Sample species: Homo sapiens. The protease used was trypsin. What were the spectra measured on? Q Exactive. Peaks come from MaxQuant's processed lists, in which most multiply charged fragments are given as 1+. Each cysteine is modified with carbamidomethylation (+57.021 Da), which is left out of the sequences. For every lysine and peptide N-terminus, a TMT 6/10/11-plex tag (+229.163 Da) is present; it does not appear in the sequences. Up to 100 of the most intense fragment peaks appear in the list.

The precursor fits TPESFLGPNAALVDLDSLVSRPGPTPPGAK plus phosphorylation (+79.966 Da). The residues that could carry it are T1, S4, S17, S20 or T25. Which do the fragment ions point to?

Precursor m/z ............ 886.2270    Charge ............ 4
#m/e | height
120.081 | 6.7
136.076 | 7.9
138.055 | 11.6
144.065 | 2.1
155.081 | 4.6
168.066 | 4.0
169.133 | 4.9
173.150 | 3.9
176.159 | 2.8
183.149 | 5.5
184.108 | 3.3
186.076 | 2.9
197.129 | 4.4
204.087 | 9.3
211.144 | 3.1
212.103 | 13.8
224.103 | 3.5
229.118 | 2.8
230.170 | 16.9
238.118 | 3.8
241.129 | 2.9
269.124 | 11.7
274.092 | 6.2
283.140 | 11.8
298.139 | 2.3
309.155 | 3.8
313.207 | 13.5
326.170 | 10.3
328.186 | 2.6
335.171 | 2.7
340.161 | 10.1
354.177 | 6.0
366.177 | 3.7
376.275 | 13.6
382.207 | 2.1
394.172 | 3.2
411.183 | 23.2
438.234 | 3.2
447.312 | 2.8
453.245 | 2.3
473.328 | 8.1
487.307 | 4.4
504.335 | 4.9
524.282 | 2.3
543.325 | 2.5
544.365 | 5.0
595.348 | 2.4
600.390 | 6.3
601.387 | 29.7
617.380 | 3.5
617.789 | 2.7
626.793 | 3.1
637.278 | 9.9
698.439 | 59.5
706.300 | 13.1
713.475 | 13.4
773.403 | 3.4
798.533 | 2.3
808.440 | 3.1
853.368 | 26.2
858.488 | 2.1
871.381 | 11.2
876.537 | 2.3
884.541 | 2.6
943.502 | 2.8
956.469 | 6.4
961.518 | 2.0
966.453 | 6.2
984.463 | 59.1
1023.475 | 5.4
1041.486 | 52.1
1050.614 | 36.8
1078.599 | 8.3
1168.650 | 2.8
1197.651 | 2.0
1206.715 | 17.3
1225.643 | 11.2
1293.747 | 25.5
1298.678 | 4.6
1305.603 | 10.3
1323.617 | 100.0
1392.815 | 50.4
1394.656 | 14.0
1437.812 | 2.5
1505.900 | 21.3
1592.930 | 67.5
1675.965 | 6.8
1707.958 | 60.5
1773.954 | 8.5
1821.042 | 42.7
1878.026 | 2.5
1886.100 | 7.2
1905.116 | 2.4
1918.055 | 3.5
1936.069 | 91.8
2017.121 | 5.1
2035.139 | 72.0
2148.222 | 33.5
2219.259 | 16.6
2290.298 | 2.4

The evidence from b1 at 411.183 and b3 at 637.278 fits T1 and not S4. For b10 at 1323.617, y17 at 1936.069 and y18 at 2035.139, T1 gives a match and placement on S17 gives none. Ion(s) b10 at 1323.617, y17 at 1936.069 and y18 at 2035.139: match for T1, no match for S20. It is on T1, making the peptide T(ph)PESFLGPNAALVDLDSLVSRPGPTPPGAK.

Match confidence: confident
Interpreted peaks:
120.081 imm F
155.081 internal-GP
184.108 internal-PN-CO
212.103 internal-PN
229.118 internal-DL
230.170 whole tag
269.124 internal-GPN
283.140 internal-PNA
328.186 internal-LVD
340.161 internal-GPNA
354.177 internal-PNAA
376.275 y1
382.207 internal-LGPN
411.183 b1
447.312 y2
487.307 y3-NH3
504.335 y3
595.348 y10-NH3++
601.387 y4
637.278 b3
698.439 y5
706.300 b4-H2O
773.403 b5-H3PO4
853.368 b5-H2O
871.381 b5
943.502 b7-H3PO4
956.469 a6
966.453 b6-H2O
984.463 b6
1023.475 b7-H2O
1041.486 b7
1050.614 y9
1197.651 b21-H3PO4++
1206.715 y10
1225.643 b10-H3PO4
1293.747 y11
1305.603 b10-H2O
1323.617 b10
1392.815 y12
1394.656 b11
1505.900 y13
1592.930 y14
1707.958 y15
1821.042 y16
1918.055 y17-H2O
1936.069 y17
2017.121 y18-H2O
2035.139 y18
2148.222 y19
2219.259 y20
2290.298 y21